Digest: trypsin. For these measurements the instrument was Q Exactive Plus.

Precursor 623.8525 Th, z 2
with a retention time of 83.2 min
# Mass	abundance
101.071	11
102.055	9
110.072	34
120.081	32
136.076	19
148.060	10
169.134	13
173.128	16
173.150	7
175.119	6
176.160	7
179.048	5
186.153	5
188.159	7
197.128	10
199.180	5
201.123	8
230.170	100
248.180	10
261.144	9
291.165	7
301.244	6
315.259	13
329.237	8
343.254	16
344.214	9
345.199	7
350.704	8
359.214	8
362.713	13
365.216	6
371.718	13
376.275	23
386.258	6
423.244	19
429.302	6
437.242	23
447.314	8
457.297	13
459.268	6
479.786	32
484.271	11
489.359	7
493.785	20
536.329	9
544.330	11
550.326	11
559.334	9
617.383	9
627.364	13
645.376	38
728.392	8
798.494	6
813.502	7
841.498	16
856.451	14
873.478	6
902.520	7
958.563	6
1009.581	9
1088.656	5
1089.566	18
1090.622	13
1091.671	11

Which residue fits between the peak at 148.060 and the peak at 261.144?
The peaks are 113.084 apart, matching leucine or isoleucine (L/I) with residue mass 113.084.

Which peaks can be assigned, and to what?
148.060 y1 +E, 261.144 y2 +L, 345.199 b1 +[TMT6plex]-D, 873.478 b5, 437.242 b5++, 493.785 b6++ +L, 550.326 b7++ +L, 484.271 b2-NH3, 728.392 b4-NH3, 856.451 b5-NH3, 101.071 immonium Q, 102.055 immonium E, 120.081 immonium F, 230.170 cleaved tag

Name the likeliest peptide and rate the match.
- [TMT6plex]-DRPFQLLE	highly likely